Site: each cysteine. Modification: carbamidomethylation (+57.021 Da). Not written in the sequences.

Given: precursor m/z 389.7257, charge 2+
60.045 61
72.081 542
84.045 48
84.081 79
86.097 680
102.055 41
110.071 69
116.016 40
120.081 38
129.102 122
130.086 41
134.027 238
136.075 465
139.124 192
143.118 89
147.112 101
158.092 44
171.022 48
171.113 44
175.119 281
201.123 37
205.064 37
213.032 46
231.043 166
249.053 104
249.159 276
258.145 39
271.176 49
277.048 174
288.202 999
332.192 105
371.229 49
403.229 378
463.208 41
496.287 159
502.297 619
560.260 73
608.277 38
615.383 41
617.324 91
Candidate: YIGIGQK
Probability correct: 98%
Calculated monoisotopic mass: 777.4385 Da | Mass error: -2.1 ppm | Share of listed intensity explained: 39% | Bond coverage: 4 of 6 | Source protein: cGMP-dependent protein kinase 1 (cGK1, E7BBH9) | Residues: 870-876 | Observed mass: 777.437 Da | Order not fixed by the main ion series: G3-I4, G5-Q6
Ion assignments:
- imm L/I, 86.097
- y5, 502.297
- imm Y, 136.075
- a2, 249.159
- y1-H2O, 129.102
- y3, 332.192
- y1, 147.112
- imm K-NH3, 84.081
- imm Q-NH3, 84.045
- y6, 615.383
- y1-NH3, 130.086
- y2-NH3, 258.145

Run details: The sample was taken from Schistosoma mansoni. The peptides result from digestion with trypsin. The instrument in this experiment was Q Exactive HF.